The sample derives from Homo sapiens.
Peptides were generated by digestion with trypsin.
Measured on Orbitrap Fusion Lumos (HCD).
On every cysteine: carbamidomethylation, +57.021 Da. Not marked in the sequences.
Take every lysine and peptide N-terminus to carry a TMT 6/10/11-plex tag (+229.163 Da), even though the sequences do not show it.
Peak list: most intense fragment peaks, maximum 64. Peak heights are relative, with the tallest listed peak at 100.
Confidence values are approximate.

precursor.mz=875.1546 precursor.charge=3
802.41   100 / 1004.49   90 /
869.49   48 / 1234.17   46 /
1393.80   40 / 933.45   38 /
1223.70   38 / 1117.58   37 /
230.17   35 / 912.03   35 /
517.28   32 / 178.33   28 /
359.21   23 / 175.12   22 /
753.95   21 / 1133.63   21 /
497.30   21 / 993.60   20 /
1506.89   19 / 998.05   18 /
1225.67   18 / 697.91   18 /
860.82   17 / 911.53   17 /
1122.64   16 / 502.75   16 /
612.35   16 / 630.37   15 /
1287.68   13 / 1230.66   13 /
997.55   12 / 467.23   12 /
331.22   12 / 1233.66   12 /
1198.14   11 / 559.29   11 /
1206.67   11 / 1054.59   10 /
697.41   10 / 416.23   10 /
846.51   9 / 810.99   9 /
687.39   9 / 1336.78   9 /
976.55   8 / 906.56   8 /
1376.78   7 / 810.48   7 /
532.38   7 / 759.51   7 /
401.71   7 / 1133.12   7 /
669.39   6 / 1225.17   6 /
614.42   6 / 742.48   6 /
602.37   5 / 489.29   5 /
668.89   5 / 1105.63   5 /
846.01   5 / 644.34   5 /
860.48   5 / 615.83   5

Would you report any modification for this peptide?
Nope.

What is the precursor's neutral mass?
It is 2622.442 Da, since (m/z − 1.00728) × 3 gives that value.

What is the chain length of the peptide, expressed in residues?
It contains 20 residues.

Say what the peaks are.
m/z 175.12: y1 +R
m/z 532.38: y2 +K
m/z 759.51: y4 +QV
m/z 906.56: y5 +F
m/z 993.60: y6 +S
m/z 497.30: y6++
m/z 1122.64: y7 +E
m/z 1223.70: y8 +T
m/z 612.35: y8++
m/z 1336.78: y9 +I
m/z 668.89: y9++
m/z 1393.80: y10 +G
m/z 697.41: y10++
m/z 1506.89: y11 +L
m/z 753.95: y11++
m/z 810.48: y12++ +I
m/z 846.01: y13++ +A
m/z 911.53: y14++ +M
m/z 997.55: y16++ +GD
m/z 1133.12: y19++ +GTI
m/z 359.21: b1 +E
m/z 416.23: b2 +G
m/z 517.28: b3 +T
m/z 630.37: b4 +I
m/z 687.39: b5 +G
m/z 802.41: b6 +D
m/z 933.45: b7 +M
m/z 1004.49: b8 +A
m/z 1117.58: b9 +I
m/z 1230.66: b10 +L
m/z 1287.68: b11 +G
m/z 1225.17: b19++
m/z 614.42: y3-NH3
m/z 742.48: y4-NH3
m/z 1105.63: y7-NH3
m/z 1206.67: y8-NH3
m/z 1376.78: y10-NH3
m/z 331.22: a1
m/z 489.29: a3
m/z 602.37: a4
m/z 869.49: prec-NH3+++
m/z 230.17: whole tag
m/z 669.39: y9++ M+1
m/z 810.99: y12++ M+1
m/z 846.51: y13++ M+1
m/z 912.03: y14++ M+1
m/z 998.05: y16++ M+1

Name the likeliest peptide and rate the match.
EGTIGDMAILGITESFQVKR
How sure: 0.99

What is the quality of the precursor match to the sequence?
Computed m/z 875.1558, giving -1.4 ppm error.